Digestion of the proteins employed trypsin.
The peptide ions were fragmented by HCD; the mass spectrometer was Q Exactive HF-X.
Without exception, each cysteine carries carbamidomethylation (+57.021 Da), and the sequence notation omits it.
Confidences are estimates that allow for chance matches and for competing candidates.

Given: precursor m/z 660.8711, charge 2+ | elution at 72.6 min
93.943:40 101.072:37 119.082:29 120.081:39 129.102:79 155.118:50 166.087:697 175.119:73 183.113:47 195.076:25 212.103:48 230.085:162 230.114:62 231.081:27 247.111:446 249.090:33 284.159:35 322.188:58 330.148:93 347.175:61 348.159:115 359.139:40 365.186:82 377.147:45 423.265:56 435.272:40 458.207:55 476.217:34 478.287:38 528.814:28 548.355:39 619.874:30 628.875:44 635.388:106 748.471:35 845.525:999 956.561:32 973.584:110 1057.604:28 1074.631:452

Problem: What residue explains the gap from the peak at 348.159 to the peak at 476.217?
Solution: The interval measures 128.058 and matches glutamine (Q), residue mass 128.059.

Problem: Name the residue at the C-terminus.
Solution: R, arginine.

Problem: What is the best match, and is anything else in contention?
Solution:
1. VM[Oxidation]TQPISLIFR [99%]

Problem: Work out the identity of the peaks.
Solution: 845.525: y7 | 1074.631: y9 | 247.111: b2 | 348.159: b3 | 973.584: y8 | 635.388: y5 | 330.148: b3-H2O | 175.119: y1 | 230.114: TQ internal | 322.188: y2 | 423.265: y7 2+ | 458.207: b4-H2O | 212.103: TQ-H2O internal | 183.113: b2-CH4SO | 377.147: M[Oxidation]TQ internal | 628.875: p-CH4SO 2+ | 359.139: M[Oxidation]TQ-H2O internal | 435.272: y3 | 548.355: y4 | 120.081: immonium F | 478.287: y8-H2O 2+ | 101.072: immonium Q | 748.471: y6 | 284.159: b3-CH4SO | 476.217: b4 | 249.090: M[Oxidation]T internal | 956.561: y8-NH3 | 528.814: y9-H2O 2+ | 1057.604: y9-NH3 | 231.081: M[Oxidation]T-H2O internal

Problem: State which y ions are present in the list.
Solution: y1, y2, y3, y4, y5, y6, y7, y8 and y9.

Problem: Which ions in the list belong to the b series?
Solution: b2, b3 and b4.

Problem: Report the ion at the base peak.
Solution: m/z 845.525 is y7: the last 7 residues (PISLIFR), charge 1+.

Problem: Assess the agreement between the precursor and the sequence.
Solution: Calculation gives m/z 660.8708, hence an error of +0.4 ppm.